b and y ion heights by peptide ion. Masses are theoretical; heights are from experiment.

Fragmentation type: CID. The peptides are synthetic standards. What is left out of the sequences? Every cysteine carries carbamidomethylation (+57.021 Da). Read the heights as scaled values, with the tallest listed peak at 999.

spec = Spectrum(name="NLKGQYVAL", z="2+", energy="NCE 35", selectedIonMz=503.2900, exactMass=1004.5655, masses=np.array([437.7427,803.4410,402.2242,203.1390,874.4781,778.4457,465.2708,704.3726,541.3093,356.2292,228.1343,302.2074,389.7265,650.3508,446.2686,352.6899,413.2507]), heights=np.array([999,490,240,210,160,150,80,80,70,60,50,30,30,30,20,10,10]), label=["b8²⁺","b7","b7²⁺","y2","b8","y7","y4","b6","b5","b3","b2","y3","y7²⁺","y6","y8²⁺","b6²⁺","b4"])

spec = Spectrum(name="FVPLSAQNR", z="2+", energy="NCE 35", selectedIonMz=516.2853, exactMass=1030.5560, masses=np.array([393.2169,785.4265,247.1441,575.2896,488.2576]), heights=np.array([999,210,50,40,20]), label=["y7²⁺","y7","b2","y5","y4"])

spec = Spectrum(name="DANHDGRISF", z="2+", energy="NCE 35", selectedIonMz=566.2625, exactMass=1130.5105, masses=np.array([694.3519,579.3250,416.2090,553.2001,508.7491,483.7230,473.2305,438.1732,831.4108,383.6650,440.2070,253.1183,522.3035,766.3227,366.2024,945.4537,166.0863,187.0713,305.6144,879.4067,301.1143,610.2216,966.4388]), heights=np.array([999,819,689,539,500,400,350,280,200,190,140,90,50,50,30,30,20,20,20,20,10,10,10]), label=["y6","y5","y7²⁺","b5","y9²⁺","b9²⁺","y8²⁺","b4","y7","b7²⁺","b8²⁺","y2","y4","b7","y3","y8","y1","b2","b6²⁺","b8","b3","b6","b9"])

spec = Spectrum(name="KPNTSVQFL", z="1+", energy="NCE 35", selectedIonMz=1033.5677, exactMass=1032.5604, masses=np.array([902.4730,627.3461,755.4046,905.4727,528.2776,808.4199,694.3770,407.2289,441.2456,340.1979,506.2973,593.3293]), heights=np.array([999,689,579,290,90,80,70,50,50,30,20,10]), label=["b8","b6","b7","y8","b5","y7","y6","y3","b4","b3","y4","y5"])

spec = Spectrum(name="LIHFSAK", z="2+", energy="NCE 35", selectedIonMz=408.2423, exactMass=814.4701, masses=np.array([589.3093,295.1583,452.2504,227.1754,364.2343,351.7003,669.3719,702.3933,305.1819,147.1128,511.3027,598.3348]), heights=np.array([999,809,200,150,140,130,50,50,40,20,20,10]), label=["y5","y5²⁺","y4","b2","b3","y6²⁺","b6","y6","y3","y1","b4","b5"])

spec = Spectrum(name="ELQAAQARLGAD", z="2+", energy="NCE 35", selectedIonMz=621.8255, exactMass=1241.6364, masses=np.array([555.3067,519.7881,730.3842,602.3256,531.2885,801.4213,500.7621,872.4584,375.1874,868.4636,513.2667,712.3624,981.5476,262.1034,442.2296,491.2774,557.3042,641.3253,1038.5691,371.1925,205.0819,1000.5170,401.2143,243.1339,434.7354,436.7329]), heights=np.array([999,480,350,330,260,250,210,210,190,180,140,110,110,70,70,70,60,60,60,50,40,40,30,20,20,20]), label=["b11²⁺","b10²⁺","y7","y6","y5","y8","y10²⁺","y9","y4","b8","b5","b7","b9","y3","b4","b9²⁺","y11²⁺","b6","b10","b3","y2","y10","y8²⁺","b2","b8²⁺","y9²⁺"])

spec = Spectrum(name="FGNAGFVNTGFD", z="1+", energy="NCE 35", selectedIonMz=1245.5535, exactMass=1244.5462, masses=np.array([1112.5160,856.3835,908.4261,807.3784,693.3355,1041.4636,652.2937,927.4207,965.4476,799.3621,553.2253,594.2671,1098.4851,439.1823,447.1987,390.1772]), heights=np.array([999,450,436,310,281,281,267,239,155,113,98,70,70,56,28,14]), label=["b11","y8","b9","b8","b7","y10","y6","y9","b10","y7","y5","b6","y11","y4","b5","b4"])

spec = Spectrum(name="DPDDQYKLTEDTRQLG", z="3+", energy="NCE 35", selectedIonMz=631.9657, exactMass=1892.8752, masses=np.array([853.3868,841.4050,689.3577,789.3575,783.8915,818.4003,662.3488,538.7484,574.3307,603.2697,734.2628,919.4479,726.3781,571.1995,443.1409,580.8171,660.7831,328.1139,473.2831,975.4418,488.2245,862.3577,460.2276,516.7697,711.3070,213.0870,889.9314,909.9288,1032.5320,1076.4895,431.6825]), heights=np.array([999,566,415,396,358,340,283,226,226,207,189,189,170,151,132,132,132,113,113,113,94,94,75,75,75,57,38,38,38,38,19]), label=["b14²⁺","y14²⁺","y6","b13²⁺","y13²⁺","y7","y11²⁺","b9²⁺","y5","b10²⁺","b6","y8","y12²⁺","b5","b4","y10²⁺","b11²⁺","b3","y4","b8","b8²⁺","b7","y8²⁺","y9²⁺","b12²⁺","b2","y15²⁺","b15²⁺","y9","b9","b7²⁺"])

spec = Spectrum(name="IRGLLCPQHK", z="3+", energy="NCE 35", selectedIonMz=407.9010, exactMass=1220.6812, masses=np.array([509.2831,553.3820,440.2980,357.2100,554.8058,255.1452,335.1605,713.4127,538.2951,669.3137,277.1947,284.1717,270.1924,327.2139,220.6526,391.7025,147.1128,206.6188,938.5240]), heights=np.array([999,410,220,150,140,100,100,90,80,70,60,60,50,50,30,30,20,20,10]), label=["y4","b5","b4","b6²⁺","y9²⁺","y4²⁺","y5²⁺","b6","b9²⁺","y5","b5²⁺","y2","b2","b3","b4²⁺","y6²⁺","y1","y3²⁺","b8"])